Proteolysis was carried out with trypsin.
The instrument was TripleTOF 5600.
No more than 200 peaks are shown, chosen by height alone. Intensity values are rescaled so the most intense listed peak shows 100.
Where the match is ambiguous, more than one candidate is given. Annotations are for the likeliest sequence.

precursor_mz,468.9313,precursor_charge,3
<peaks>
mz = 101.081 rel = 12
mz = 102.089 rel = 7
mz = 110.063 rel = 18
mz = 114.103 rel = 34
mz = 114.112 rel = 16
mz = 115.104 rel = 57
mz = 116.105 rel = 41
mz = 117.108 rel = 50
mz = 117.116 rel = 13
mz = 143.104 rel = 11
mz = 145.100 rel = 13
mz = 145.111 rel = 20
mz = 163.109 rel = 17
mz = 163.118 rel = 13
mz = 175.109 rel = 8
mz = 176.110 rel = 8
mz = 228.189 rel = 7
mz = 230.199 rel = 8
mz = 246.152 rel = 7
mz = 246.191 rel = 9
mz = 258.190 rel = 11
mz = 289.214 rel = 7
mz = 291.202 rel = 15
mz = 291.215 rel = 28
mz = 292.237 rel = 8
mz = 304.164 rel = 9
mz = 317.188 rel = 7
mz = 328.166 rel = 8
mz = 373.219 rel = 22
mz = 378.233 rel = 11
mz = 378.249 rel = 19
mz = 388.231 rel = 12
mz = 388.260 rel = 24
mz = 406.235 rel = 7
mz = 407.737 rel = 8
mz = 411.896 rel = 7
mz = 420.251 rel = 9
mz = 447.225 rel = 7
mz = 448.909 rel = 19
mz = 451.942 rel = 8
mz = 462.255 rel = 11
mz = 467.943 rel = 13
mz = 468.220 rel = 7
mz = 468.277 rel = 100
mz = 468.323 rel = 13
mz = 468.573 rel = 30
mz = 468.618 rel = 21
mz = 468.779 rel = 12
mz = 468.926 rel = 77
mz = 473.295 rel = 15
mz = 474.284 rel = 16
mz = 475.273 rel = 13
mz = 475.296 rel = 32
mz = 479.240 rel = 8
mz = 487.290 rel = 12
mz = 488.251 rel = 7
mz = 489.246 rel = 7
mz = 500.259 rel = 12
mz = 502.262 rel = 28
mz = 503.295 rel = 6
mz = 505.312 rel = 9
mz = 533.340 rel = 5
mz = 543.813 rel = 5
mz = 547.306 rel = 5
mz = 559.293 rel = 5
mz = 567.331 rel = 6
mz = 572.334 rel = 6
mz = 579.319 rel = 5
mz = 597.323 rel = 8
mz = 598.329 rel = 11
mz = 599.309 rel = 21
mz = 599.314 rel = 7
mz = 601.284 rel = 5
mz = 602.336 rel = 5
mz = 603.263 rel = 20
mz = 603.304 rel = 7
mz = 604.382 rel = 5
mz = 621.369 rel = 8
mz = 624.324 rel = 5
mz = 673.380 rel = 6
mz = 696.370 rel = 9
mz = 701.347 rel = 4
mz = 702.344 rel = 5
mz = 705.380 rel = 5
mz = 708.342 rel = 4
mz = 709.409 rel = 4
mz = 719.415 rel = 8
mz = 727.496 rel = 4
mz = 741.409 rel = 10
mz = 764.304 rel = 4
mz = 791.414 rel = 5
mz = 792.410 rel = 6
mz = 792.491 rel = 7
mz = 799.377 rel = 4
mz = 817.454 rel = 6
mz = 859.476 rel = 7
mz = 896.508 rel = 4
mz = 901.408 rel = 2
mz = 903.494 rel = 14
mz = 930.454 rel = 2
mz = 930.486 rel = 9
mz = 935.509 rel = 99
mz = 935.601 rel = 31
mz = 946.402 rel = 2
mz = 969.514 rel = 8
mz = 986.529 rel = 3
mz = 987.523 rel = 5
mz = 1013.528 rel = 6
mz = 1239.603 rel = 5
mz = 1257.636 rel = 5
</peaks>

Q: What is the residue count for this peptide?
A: Length: 10 residues.

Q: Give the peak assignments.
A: 291.215 -> y1; 378.249 -> y2; 475.296 -> y3; 709.409 -> y5; 258.190 -> b1; 373.219 -> b2; 502.262 -> b3; 599.314 -> b4; 696.370 -> b5; 930.486 -> b7; 230.199 -> a1; 468.926 -> precursor^3+; 145.111 -> cleaved tag; 114.103 -> reporter; 114.112 -> reporter; 115.104 -> reporter; 116.105 -> reporter; 117.108 -> reporter; 117.116 -> reporter

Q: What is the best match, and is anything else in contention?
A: (itraq4)-IDEPPPHPSK(itraq4)
Confidence: confident
Alternative assignments: nothing close